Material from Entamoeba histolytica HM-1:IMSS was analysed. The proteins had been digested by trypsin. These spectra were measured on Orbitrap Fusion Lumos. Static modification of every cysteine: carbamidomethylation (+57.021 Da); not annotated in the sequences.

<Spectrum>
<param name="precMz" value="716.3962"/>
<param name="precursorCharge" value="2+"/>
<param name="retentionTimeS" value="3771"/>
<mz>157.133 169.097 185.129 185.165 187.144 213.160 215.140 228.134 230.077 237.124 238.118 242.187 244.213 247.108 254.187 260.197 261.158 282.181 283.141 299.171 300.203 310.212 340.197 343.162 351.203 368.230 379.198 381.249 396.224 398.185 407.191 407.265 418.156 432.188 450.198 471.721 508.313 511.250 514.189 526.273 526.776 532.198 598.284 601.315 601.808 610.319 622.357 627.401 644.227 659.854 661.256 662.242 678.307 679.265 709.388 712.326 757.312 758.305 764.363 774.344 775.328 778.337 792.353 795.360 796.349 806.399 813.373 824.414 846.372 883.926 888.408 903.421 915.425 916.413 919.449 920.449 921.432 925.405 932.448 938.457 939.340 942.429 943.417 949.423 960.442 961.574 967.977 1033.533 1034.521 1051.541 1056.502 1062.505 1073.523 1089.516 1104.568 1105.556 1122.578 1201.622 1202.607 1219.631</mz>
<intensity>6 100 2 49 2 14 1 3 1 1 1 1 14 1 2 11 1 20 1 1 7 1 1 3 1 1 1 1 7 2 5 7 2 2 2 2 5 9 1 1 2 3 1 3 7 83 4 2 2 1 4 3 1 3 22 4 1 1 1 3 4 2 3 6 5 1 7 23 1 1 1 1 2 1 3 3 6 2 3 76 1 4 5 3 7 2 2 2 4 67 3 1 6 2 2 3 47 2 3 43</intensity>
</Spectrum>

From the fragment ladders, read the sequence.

The 2+ precursor at m/z 716.3962 corresponds to a neutral mass of 1430.778 Da.

For the y series, read from the C-terminus and start from water plus a proton (19.018):
y2 260.197: +241.179 = a mass that would fit K + L/I
y3 407.265: +147.068 = F
y4 508.313: +101.048 = T
y5 622.357: +114.044 = N
y6 709.388: +87.031 = S
y7 824.414: +115.026 = D
y8 938.457: +114.043 = N
y9 1051.541: +113.084 = L/I
y10 1122.578: +71.037 = A
y11 1219.631: +97.053 = P
Whole peptide (MH+) minus the last y ion: 212.15 = a mass that would fit L/I + V

b ladder, read from the N-terminal end, beginning with a proton (1.007):
b2 213.160: +212.153 = a mass that would fit L/I + V
b3 310.212: +97.052 = P
b4 381.249: +71.037 = A

Sequence with mass gaps: <212.153>PALNDSNTF<241.179>. L stands for leucine or isoleucine, which have the same mass.

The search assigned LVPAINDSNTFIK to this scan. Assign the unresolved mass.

212.153 = LV (calculated 212.152)
241.179 = IK (calculated 241.179)
Its calculated mass is 1430.777 Da, and the precursor gives 1430.778.

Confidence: high
Marked peaks: {"y(2)": 260.20, "y(3)": 407.27, "y(4)": 508.31, "y(5)": 622.36, "y(6)": 709.39, "y(7)": 824.41, "y(8)": 938.46, "y(9)": 1051.54, "y(9)²⁺": 526.27, "y(10)": 1122.58, "y(11)": 1219.63, "y(11)²⁺": 610.32, "y(12)²⁺": 659.85, "b(2)": 213.16, "b(3)": 310.21, "b(4)": 381.25, "y(2)-H2O": 242.19, "y(7)-H2O": 806.40, "y(8)-H2O": 920.45, "y(8)-NH3": 921.43, "y(9)-H2O": 1033.53, "y(9)-NH3": 1034.52, "y(10)-H2O": 1104.57, "y(10)-NH3": 1105.56, "y(11)-H2O": 1201.62, "y(11)-NH3": 1202.61, "y(11)-H2O²⁺": 601.32, "y(11)-NH3²⁺": 601.81, "a(2)": 185.17, "AI-CO internal": 157.13, "PA internal": 169.10, "AI internal": 185.13, "IN internal": 228.13, "ND internal": 230.08, "FI internal": 261.16, "PAI internal": 282.18, "AIN internal": 299.17, "IND internal": 343.16, "PAIN internal": 396.22, "DSNT internal": 418.16, "SNTF internal": 450.20, "PAIND internal": 511.25, "PAINDS internal": 598.28}